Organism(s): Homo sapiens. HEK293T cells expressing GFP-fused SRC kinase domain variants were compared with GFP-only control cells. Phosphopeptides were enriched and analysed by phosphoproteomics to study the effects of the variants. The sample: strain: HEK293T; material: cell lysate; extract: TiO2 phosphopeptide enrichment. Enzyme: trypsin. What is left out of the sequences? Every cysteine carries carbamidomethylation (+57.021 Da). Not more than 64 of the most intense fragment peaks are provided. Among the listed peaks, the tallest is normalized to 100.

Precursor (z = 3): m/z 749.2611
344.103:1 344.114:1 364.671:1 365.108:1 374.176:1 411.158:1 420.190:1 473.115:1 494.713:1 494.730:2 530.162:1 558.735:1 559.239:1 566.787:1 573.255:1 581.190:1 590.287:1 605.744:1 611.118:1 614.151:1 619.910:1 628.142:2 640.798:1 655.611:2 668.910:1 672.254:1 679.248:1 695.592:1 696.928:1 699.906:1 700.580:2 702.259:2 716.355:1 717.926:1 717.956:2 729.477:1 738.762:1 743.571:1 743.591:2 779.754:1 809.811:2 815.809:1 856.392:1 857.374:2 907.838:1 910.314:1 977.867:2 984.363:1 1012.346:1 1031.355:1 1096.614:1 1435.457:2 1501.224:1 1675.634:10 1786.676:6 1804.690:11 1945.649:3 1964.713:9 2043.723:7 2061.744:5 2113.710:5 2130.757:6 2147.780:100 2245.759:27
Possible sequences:
- NS[+79.9663]CEGEDEEEMEHQEEGK (highly likely)
Species: Homo sapiens
Residues the ladder does not order: N1-S2, E6-E9, E10-M11, E12-H13, Q14-K18
Peak annotations:
2245.759 precursor
1804.690 y15
1675.634 y14
1964.713 y16
1786.676 y15-H2O
2113.710 y17-H2O
809.811 y13++
628.142 b5
530.162 b5-H3PO4
344.103 b3-H3PO4
559.239 y9++ isotope
590.287 y5
743.571 precursor-NH3+++
779.754 b13-H3PO4++
856.392 y7
573.255 y5-NH3
558.735 y9++
611.118 b5-NH3